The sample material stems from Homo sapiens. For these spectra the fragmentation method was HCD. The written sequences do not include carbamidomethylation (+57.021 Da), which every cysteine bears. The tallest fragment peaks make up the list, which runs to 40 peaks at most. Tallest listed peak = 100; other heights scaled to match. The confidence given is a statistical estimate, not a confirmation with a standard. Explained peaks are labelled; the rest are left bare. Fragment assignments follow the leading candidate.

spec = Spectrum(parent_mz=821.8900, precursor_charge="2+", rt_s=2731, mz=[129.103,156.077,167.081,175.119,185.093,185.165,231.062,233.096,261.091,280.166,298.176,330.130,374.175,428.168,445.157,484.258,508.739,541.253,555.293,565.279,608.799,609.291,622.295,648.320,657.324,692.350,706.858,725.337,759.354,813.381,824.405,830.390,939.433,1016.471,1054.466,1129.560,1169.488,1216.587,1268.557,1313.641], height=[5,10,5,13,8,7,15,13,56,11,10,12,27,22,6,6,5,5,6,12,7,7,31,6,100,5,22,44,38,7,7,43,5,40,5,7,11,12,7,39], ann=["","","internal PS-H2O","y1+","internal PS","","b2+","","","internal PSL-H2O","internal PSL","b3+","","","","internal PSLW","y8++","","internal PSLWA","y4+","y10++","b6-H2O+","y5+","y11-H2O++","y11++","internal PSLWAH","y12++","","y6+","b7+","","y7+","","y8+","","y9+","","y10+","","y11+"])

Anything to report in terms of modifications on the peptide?
Negative.

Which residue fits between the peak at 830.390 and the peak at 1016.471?
The match is tryptophan (W): gap 186.081, residue mass 186.079.

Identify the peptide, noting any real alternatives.
1. DDVPSLWAHGFQDR (almost certain, 99%)

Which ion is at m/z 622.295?
mz=622.295; ion=y5+; description=the last 5 residues (GFQDR), charge 1+

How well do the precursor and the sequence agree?
Theoretical m/z 821.8841; mass error +7.2 ppm.